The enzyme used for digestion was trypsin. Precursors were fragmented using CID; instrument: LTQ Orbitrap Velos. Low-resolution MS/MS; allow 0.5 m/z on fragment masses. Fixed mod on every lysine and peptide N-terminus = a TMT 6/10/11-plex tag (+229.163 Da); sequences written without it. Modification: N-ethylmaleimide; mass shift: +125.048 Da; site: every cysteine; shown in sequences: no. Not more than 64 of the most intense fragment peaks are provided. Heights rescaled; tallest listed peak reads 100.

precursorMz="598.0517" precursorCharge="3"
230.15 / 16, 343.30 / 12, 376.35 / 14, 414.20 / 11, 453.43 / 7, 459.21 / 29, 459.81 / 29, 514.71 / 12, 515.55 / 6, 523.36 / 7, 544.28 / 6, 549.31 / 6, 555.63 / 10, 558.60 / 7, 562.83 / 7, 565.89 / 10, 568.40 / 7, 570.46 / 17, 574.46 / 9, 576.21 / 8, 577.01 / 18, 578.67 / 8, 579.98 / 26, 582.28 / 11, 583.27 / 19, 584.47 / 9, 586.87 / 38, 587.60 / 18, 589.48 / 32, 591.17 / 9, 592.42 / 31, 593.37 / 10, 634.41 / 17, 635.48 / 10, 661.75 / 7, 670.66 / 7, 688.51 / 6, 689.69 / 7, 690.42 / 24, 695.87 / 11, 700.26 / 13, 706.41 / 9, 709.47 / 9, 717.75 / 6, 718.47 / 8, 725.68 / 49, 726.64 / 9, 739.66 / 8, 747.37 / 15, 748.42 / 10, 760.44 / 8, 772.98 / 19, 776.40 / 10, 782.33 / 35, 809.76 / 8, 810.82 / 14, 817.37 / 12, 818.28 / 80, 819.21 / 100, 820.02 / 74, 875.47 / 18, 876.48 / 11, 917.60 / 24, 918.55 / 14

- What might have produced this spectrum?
  LAGYLQPSKK
How sure: 99%

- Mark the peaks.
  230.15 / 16 ?, 343.30 / 12 b_1, 376.35 / 14 y_1, 414.20 / 11 b_2, 453.43 / 7 ?, 459.21 / 29 ?, 459.81 / 29 ?, 514.71 / 12 ?, 515.55 / 6 ?, 523.36 / 7 y_5++, 544.28 / 6 ?, 549.31 / 6 ?, 555.63 / 10 ?, 558.60 / 7 ?, 562.83 / 7 ?, 565.89 / 10 ?, 568.40 / 7 ?, 570.46 / 17 ?, 574.46 / 9 ?, 576.21 / 8 ?, 577.01 / 18 ?, 578.67 / 8 ?, 579.98 / 26 y_6++, 582.28 / 11 ?, 583.27 / 19 ?, 584.47 / 9 ?, 586.87 / 38 ?, 587.60 / 18 ?, 589.48 / 32 ?, 591.17 / 9 ?, 592.42 / 31 parent-H2O+++, 593.37 / 10 ?, 634.41 / 17 b_4, 635.48 / 10 ?, 661.75 / 7 ?, 670.66 / 7 ?, 688.51 / 6 ?, 689.69 / 7 ?, 690.42 / 24 y_8++, 695.87 / 11 ?, 700.26 / 13 ?, 706.41 / 9 ?, 709.47 / 9 ?, 717.75 / 6 ?, 718.47 / 8 ?, 725.68 / 49 y_9++, 726.64 / 9 ?, 739.66 / 8 ?, 747.37 / 15 b_5, 748.42 / 10 ?, 760.44 / 8 ?, 772.98 / 19 ?, 776.40 / 10 ?, 782.33 / 35 ?, 809.76 / 8 ?, 810.82 / 14 ?, 817.37 / 12 ?, 818.28 / 80 ?, 819.21 / 100 ?, 820.02 / 74 ?, 875.47 / 18 b_6, 876.48 / 11 b_6 iso1, 917.60 / 24 y_4, 918.55 / 14 y_4 iso1

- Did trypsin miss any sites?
  Count: 1. Location: after K9.

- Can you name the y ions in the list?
  y1, y4, y5, y6, y8 and y9.

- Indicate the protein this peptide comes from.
  DNA-directed RNA polymerase, mitochondrial (Polrmt, Q8BKF1), residues 140 to 149.

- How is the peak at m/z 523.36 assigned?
  m/z: 523.36 | Ion: y_5++ | Description: the last 5 residues (QPSKK), charge 2+